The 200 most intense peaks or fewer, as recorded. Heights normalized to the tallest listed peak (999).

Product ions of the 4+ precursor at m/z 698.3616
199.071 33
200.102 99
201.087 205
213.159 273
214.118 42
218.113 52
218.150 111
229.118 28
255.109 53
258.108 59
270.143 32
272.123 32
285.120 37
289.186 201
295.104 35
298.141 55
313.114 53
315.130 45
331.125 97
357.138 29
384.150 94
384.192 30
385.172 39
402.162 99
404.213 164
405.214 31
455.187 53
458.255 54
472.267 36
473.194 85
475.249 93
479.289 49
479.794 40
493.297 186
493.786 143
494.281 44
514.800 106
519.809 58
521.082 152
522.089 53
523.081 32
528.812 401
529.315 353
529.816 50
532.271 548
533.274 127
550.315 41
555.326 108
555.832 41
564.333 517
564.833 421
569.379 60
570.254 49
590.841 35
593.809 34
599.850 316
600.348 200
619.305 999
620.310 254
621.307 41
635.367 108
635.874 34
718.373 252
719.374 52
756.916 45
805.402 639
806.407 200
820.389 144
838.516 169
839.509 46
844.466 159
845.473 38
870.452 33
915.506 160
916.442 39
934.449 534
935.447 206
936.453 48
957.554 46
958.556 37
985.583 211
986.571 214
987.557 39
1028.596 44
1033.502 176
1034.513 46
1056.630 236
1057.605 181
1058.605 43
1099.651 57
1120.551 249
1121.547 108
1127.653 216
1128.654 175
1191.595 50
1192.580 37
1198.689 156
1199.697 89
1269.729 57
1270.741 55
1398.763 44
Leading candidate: VITVRPTAFAAAAEGGSASVESVSGADAAK
Conf.: high, 99%
Theoretical neutral mass: 2789.4196 Da
Intensity explained: 78%
Cleavages seen: 22 of 29
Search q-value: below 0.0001
Species: Caulobacter vibrioides
Observed mass: 2789.417 Da
Residues the ladder does not order: V1-I2, T3-R5, P6-A8, A29-K30
Peak labels: y7 = 619.31; y9 = 805.40; y6 = 532.27; y10 = 934.45; b11²⁺ = 564.33; b11²⁺ isotope = 564.83; b10²⁺ = 528.81; b10²⁺ isotope = 529.32; b12²⁺ = 599.85; b2 = 213.16; y7 isotope = 620.31; y8 = 718.37; y12 = 1120.55; b10 = 1056.63; b11 = 1127.65; b9 = 985.58; y10 isotope = 935.45; AE internal = 201.09; y3 = 289.19; b12²⁺ isotope = 600.35; y9 isotope = 806.41; b9²⁺ = 493.30; y11 = 1033.50; b11 isotope = 1128.65; b8 = 838.52; y4 = 404.21; b12 = 1198.69; y6 isotope = 533.27; y2 = 218.15; y12 isotope = 1121.55; b11-H2O²⁺ = 555.33; b13²⁺ = 635.37; EGGS internal = 331.13; y5 = 475.25; b12 isotope = 1199.70; b5 = 569.38; AEG internal = 258.11; b10-H2O²⁺ = 519.81; b13 = 1269.73; b13 isotope = 1270.74; y8 isotope = 719.37; b10²⁺ 2nd isotope = 529.82; y13 = 1191.60; y10 2nd isotope = 936.45; y11 isotope = 1034.51; b16²⁺ = 756.92; AEGG internal = 315.13; b14 = 1398.76; AAA internal = 214.12; b11-H2O²⁺ isotope = 555.83; y10-H2O = 916.44; b12-H2O²⁺ = 590.84; b13²⁺ isotope = 635.87; b19-H2O²⁺ = 870.45; AAE internal = 272.12; PTA internal = 270.14; y4 isotope = 405.21; VE internal = 229.12

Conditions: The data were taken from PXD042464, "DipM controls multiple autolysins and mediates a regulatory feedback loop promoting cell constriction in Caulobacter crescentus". This sample is of Caulobacter vibrioides origin. The sample: strain: NA1000 derivative; material: cells; extract: anti-FLAG co-immunoprecipitation after formaldehyde crosslinking. Enzyme used for proteolysis: trypsin. The spectra come from Q Exactive Plus, and fragmentation was by HCD.